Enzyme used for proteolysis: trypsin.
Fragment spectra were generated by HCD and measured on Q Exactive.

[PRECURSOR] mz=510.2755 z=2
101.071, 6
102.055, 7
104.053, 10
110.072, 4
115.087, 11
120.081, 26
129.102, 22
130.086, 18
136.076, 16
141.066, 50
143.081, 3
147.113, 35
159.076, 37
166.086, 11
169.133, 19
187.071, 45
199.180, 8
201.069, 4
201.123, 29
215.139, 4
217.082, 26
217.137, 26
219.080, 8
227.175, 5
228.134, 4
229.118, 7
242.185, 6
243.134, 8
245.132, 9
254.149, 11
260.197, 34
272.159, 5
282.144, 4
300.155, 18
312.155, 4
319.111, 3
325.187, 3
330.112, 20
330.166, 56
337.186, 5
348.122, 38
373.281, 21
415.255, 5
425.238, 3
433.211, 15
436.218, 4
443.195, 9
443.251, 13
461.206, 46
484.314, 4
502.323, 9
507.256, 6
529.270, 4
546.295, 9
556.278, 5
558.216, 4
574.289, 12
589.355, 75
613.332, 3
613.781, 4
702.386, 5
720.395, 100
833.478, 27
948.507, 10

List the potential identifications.
ADIMSELIK
Estimated confidence: high
Runners-up: none in contention

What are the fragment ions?
720.395  y6+
589.355  y5+
330.166  internal-SEL
461.206  internal-IMSE
187.071  b2+
348.122  internal-MSE
159.076  a2+
147.113  y1+
260.197  y2+
201.123  internal-DI-CO
833.478  y7+
217.137  internal-IM-CO
217.082  internal-SE
129.102  y1-H2O+
373.281  y3+
330.112  internal-MSE-H2O
130.086  y1-NH3+
300.155  b3+
443.251  internal-SELI
948.507  y8+
104.053  imm M
245.132  internal-IM
502.323  y4+
199.180  internal-LI-CO
243.134  internal-EL
219.080  internal-MS
102.055  imm E
229.118  internal-DI
242.185  y2-H2O+
702.386  y6-H2O+
272.159  a3+
227.175  internal-LI
215.139  internal-EL-CO
484.314  y4-H2O+
201.069  internal-MS-H2O
282.144  b3-H2O+
312.155  internal-SEL-H2O

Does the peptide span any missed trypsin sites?
No.

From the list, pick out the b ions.
b2 and b3.

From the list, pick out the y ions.
y1, y2, y3, y4, y5, y6, y7 and y8.